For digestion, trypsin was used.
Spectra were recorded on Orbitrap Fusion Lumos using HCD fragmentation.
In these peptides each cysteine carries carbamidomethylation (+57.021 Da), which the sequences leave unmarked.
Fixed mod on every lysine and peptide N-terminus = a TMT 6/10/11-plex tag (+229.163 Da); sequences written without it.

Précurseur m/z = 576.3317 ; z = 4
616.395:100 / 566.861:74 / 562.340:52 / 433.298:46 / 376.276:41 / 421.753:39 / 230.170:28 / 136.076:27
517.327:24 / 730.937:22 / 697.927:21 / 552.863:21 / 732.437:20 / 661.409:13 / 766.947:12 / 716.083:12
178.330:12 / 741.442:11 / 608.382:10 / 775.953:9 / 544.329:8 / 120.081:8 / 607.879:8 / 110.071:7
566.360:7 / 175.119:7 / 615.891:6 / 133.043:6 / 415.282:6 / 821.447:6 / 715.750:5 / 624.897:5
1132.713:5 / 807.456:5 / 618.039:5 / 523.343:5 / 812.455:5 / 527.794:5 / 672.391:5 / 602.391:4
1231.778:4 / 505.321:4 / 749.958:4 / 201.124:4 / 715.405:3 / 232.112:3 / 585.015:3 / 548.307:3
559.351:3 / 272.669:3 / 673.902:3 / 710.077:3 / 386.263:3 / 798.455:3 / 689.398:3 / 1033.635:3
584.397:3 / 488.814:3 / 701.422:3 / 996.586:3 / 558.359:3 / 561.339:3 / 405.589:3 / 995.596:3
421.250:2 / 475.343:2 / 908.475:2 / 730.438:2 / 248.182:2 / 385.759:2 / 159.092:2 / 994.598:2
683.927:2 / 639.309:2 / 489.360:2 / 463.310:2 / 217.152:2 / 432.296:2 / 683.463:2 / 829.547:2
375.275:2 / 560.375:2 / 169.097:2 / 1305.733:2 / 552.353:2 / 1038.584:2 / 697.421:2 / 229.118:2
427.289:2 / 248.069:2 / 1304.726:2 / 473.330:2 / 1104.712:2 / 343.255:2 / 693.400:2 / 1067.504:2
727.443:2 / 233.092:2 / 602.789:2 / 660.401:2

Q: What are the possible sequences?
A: {"KIEFGVVYSCVEGK": "99%"}

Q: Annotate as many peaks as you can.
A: b7++ = 616.395 | b6++ = 566.861 | y3+ = 562.340 | y2+ = 433.298 | y1+ = 376.276 | cleaved tag = 230.170 | immonium Y = 136.076 | b5++ = 517.327 | b8++ = 697.927 | b9-H2O++ = 732.437 | y4+ = 661.409 | b9++ = 741.442 | b7-NH3++ isotope = 608.382 | y3-H2O+ = 544.329 | immonium F = 120.081 | b7-NH3++ = 607.879 | immonium C(cam) = 133.043 | b3++ = 415.282 | y5+ = 821.447 | b6+ = 1132.713 | b10-H2O++ = 812.455 | b7+ = 1231.778 | internal VE-CO = 201.124 | y3-H2O++ = 272.669 | b4++ = 488.814 | y6+ = 908.475 | y2++ = 217.152 | b3+ = 829.547 | internal VE = 229.118 | internal SC = 248.069